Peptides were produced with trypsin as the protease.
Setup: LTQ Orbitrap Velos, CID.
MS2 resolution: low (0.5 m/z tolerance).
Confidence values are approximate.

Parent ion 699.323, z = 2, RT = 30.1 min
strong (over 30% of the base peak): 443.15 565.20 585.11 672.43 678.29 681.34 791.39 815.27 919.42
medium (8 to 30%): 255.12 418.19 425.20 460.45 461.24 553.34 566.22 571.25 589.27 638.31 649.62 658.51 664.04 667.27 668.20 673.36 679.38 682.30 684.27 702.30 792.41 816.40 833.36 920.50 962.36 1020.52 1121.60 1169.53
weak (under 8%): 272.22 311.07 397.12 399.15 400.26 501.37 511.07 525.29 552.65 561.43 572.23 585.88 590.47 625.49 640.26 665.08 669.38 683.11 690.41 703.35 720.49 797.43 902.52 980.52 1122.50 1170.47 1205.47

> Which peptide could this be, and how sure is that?
EM(ox)TTQLIM(ox)NER
Est. probability: 0.99
Competing matches: none close

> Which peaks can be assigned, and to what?
400.26 -> y(3)-H2O; 418.19 -> y(3); 460.45 -> y(7)++; 461.24 -> b(4)-H2O; 561.43 -> y(9)++; 565.20 -> y(4); 566.22 -> y(4) isotope; 589.27 -> b(5)-H2O; 678.29 -> y(5); 679.38 -> y(5) isotope; 690.41 -> precursor-H2O++; 702.30 -> b(6)-H2O; 791.39 -> y(6); 792.41 -> y(6) isotope; 833.36 -> b(7); 919.42 -> y(7); 920.50 -> y(7) isotope; 962.36 -> b(8)-H2O; 980.52 -> b(8); 1020.52 -> y(8); 1121.60 -> y(9); 1122.50 -> y(9) isotope; 1205.47 -> b(10)-H2O

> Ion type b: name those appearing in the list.
b7 and b8.

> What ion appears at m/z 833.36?
The peak at m/z 833.36 belongs to b(7), i.e. the first 7 residues (EMTTQLI), charge 1+.

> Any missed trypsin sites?
There are none.